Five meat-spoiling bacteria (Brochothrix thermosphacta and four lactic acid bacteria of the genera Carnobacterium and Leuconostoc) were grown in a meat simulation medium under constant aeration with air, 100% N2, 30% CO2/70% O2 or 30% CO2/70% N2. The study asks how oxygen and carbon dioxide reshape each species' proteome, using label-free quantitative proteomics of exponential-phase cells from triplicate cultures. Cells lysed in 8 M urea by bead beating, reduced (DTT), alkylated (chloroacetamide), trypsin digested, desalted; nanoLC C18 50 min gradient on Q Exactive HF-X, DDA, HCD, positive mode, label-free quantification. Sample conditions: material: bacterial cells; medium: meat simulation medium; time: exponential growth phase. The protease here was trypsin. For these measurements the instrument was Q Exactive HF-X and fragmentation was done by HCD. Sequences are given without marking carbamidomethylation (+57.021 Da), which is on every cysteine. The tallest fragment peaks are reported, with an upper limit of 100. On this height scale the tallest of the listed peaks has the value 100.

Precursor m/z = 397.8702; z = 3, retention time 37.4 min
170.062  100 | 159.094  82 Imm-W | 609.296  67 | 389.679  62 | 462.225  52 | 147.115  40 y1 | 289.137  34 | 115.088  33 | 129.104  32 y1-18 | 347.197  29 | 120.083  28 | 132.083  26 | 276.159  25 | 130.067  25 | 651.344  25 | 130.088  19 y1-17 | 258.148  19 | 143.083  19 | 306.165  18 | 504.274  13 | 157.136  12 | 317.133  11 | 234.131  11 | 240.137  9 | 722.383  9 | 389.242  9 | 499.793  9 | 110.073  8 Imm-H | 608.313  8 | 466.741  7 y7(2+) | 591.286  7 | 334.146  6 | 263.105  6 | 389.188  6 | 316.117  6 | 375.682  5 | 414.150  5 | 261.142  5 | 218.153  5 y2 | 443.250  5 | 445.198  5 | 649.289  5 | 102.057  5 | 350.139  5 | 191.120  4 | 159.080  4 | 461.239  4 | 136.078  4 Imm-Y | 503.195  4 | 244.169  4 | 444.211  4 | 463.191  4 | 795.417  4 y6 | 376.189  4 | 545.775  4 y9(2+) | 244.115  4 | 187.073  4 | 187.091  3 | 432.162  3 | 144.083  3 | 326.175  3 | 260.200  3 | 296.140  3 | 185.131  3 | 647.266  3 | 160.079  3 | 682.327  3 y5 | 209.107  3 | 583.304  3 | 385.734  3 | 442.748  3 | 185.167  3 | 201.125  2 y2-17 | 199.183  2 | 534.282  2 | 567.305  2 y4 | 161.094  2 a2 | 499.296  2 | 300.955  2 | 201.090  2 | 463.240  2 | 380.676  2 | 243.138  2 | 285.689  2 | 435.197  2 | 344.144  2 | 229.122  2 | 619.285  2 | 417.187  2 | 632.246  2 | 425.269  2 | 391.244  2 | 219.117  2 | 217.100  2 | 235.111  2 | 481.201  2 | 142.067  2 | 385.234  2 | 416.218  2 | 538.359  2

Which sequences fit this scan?
1) TSAHLDYWAK | confident, 99%
Likely co-fragmented peptide: AAFDIEK (2+), giving b2 143.083, y2 276.159, y3 389.242, y4 504.274, y5 651.344, y6 722.383